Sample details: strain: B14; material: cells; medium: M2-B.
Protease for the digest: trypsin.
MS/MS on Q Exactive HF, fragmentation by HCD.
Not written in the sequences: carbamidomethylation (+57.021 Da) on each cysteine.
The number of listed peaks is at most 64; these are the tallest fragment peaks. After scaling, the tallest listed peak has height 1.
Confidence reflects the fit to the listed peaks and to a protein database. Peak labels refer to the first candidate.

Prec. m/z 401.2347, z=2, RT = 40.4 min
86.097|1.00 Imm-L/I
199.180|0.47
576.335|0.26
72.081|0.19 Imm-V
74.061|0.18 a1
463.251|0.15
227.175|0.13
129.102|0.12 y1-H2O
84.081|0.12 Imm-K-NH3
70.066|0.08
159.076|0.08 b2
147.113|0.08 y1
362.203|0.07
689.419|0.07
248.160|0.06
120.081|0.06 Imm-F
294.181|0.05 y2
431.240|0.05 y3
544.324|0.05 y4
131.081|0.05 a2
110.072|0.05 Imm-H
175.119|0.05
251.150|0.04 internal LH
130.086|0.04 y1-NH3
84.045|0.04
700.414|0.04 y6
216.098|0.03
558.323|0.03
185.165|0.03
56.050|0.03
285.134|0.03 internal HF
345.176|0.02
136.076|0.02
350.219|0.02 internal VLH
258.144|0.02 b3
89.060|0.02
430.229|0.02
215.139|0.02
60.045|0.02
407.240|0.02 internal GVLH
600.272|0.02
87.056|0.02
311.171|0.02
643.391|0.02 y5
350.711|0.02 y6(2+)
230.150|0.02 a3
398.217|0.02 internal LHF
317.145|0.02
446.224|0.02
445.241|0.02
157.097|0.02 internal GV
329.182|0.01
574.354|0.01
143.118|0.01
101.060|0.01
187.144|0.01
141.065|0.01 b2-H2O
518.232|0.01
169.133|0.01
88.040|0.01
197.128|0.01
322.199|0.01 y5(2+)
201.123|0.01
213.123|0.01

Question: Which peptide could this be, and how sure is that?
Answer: TGVLHFK
Conf.: 99%
Not ruled out: none

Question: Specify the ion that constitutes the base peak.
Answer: The peak at m/z 86.097 comes from Imm-L/I, that is, the immonium ion of leucine or isoleucine.